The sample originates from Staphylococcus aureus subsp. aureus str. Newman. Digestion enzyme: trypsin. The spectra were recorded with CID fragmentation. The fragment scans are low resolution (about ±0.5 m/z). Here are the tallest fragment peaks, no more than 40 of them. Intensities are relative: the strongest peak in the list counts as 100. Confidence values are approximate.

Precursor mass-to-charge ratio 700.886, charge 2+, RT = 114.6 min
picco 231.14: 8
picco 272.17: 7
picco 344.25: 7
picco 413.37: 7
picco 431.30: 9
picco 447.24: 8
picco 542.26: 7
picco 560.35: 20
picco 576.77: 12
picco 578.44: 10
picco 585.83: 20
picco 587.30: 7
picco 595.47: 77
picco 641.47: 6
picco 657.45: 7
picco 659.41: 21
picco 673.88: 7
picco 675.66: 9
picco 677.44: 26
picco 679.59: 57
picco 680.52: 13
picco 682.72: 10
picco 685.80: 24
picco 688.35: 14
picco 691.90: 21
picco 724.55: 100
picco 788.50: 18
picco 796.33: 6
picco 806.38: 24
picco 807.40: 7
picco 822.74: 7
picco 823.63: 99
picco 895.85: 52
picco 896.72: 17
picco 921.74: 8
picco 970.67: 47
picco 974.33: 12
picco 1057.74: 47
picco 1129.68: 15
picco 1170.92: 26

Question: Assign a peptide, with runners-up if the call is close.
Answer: {"TELSFVEPLISR(+10)": "high"}

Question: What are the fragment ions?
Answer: 724.55 y6; 823.63 y7; 595.47 y5; 1057.74 y9; 970.67 y8; 677.44 b6; 1170.92 y10; 806.38 b7; 659.41 b6-18; 691.90 precursor-18^2+; 585.83 y10^2+; 560.35 b5-18; 788.50 b7-18; 1129.68 b10; 578.44 b5 or y5-17; 431.30 b4; 231.14 b2; 344.25 b3; 807.40 b7 iso1; 272.17 y2; 413.37 b4-18; 641.47 y11-18^2+

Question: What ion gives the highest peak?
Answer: The identity of the m/z 724.55 peak is y6: the last 6 residues (EPLISR), charge 1+.

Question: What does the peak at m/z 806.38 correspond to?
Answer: At m/z 806.38 the ion is b7, which denotes the first 7 residues (TELSFVE), charge 1+.

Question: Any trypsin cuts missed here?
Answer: Missed sites: 0.

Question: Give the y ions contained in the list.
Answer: y2, y5, y6, y7, y8, y9 and y10.